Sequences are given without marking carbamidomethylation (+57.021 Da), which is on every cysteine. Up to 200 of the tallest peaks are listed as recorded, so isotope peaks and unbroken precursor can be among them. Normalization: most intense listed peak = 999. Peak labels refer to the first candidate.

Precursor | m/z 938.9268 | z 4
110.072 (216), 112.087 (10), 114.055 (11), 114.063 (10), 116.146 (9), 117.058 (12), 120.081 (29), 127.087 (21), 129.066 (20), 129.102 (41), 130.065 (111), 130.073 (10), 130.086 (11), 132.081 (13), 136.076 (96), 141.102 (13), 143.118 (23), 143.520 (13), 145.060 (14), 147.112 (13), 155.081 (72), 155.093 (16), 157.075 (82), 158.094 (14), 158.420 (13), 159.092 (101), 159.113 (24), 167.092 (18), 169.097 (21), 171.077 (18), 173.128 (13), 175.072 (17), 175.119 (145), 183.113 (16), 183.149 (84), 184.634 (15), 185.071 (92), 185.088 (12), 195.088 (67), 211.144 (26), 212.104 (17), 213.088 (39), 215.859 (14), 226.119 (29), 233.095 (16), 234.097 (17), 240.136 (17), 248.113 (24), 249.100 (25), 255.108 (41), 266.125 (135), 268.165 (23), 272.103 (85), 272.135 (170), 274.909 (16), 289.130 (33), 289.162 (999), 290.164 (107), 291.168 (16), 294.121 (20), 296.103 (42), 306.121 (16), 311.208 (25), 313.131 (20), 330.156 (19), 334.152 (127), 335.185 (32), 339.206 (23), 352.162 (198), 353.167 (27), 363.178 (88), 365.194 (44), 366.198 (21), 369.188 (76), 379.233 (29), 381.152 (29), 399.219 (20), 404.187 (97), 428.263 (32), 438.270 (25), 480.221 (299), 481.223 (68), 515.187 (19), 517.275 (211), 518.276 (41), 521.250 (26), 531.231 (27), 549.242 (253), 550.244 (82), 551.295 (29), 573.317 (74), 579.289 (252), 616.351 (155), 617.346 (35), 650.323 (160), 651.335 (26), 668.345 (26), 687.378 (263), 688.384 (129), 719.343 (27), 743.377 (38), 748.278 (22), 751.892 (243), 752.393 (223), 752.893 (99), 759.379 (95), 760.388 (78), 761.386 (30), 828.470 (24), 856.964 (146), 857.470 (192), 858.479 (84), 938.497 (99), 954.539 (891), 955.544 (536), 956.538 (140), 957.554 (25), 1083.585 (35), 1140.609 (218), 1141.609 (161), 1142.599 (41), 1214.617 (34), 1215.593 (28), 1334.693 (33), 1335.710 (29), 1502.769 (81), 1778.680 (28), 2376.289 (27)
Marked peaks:
289.162 → y2
954.539 → y9
955.544 → y9 isotope
687.378 → y6
549.242 → internal PAGHGE
751.892 → y15^2
752.393 → y15^2 isotope
1140.609 → y11
110.072 → imm. H
517.275 → y4
857.470 → y8
272.135 → y2-NH3
1141.609 → y11 isotope
616.351 → y5
856.964 → y17^2
175.119 → y1
266.125 → internal AGH
688.384 → y6 isotope
290.164 → y2 isotope
159.092 → imm. W
752.893 → y15^2 2nd isotope
404.187 → y3
136.076 → imm. Y
363.178 → internal PAGH
858.479 → y8 isotope
183.149 → internal PL-CO
550.244 → internal PAGHGE isotope
1502.769 → y15
573.317 → internal PLPAGH
155.081 → internal PG
195.088 → internal GH
518.276 → y4 isotope
743.377 → y15-NH3^2
1083.585 → y10
1334.693 → y13
335.185 → y6-H2O^2
379.233 → internal PLPA
226.119 → internal PAG
381.152 → internal GHGE
211.144 → internal PL
438.270 → internal PGIAV
268.165 → internal PGI
339.206 → internal LPAG
169.097 → internal PA
127.087 → internal PG-CO
129.066 → internal AG
167.092 → internal GH-CO
175.072 → internal SS
291.168 → y2 2nd isotope
145.060 → internal SG
158.094 → y1-NH3
141.102 → internal PA-CO
112.087 → imm. R-NH3
Putative peptide: (ac)-HQVACYSCTSGQWSSVCPLPAGHGEPGIAVLDNR
Probability correct: 90%
PTMs: acetylation on the N-terminus
Monoisotopic mass: 3751.6930 Da
Backbone bonds with an ion: 13 of 33
Measured neutral mass: 3751.678 Da

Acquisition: The sample under study is from Homo sapiens. The technique used to fragment the peptides was HCD.